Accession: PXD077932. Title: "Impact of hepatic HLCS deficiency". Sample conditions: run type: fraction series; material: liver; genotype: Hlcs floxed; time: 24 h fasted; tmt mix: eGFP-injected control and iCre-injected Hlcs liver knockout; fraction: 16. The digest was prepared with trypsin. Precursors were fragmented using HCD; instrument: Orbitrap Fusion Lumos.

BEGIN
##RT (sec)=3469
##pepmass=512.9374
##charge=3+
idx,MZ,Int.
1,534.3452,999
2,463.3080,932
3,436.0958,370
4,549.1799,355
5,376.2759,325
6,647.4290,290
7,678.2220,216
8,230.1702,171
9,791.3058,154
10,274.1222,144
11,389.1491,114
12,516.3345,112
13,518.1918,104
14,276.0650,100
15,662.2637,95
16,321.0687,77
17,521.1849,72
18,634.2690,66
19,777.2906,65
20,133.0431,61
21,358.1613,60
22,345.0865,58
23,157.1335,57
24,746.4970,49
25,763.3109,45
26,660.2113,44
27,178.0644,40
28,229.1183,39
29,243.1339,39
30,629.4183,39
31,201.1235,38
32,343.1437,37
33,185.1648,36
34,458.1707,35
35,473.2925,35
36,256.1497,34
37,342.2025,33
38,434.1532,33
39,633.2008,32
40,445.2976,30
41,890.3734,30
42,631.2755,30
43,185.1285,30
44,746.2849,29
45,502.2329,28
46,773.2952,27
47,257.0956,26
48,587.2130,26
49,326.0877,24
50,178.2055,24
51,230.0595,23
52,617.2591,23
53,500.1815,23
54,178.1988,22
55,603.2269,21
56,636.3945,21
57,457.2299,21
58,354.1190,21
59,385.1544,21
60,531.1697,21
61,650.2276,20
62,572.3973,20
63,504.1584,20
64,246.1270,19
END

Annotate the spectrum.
{"133.0431": "imm C(cam)", "157.1335": "internal LA-CO", "185.1285": "internal LA", "201.1235": "internal DL-CO", "229.1183": "internal DL", "230.1702": "whole tag", "243.1339": "internal LE", "246.1270": "a2", "274.1222": "b2", "276.0650": "internal C[+57.0215]D", "321.0687": "internal C[+57.0215]C[+57.0215]", "342.2025": "internal LEV", "358.1613": "internal DLE", "376.2759": "y1", "389.1491": "internal C[+57.0215]DL", "434.1532": "b3", "436.0958": "internal C[+57.0215]C[+57.0215]D", "445.2976": "y2-H2O", "457.2299": "internal DLEV", "463.3080": "y2", "516.3345": "y3-H2O", "518.1918": "internal C[+57.0215]DLE", "521.1849": "a4", "531.1697": "b4-H2O", "534.3452": "y3", "549.1799": "b4", "629.4183": "y4-H2O", "634.2690": "a5", "647.4290": "y4", "662.2637": "b5", "746.4970": "y5", "763.3109": "a6", "773.2952": "b6-H2O", "791.3058": "b6", "890.3734": "b7"}

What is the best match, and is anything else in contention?
IC[+57.0215]C[+57.0215]DLEVLASK[+229.1629] 99%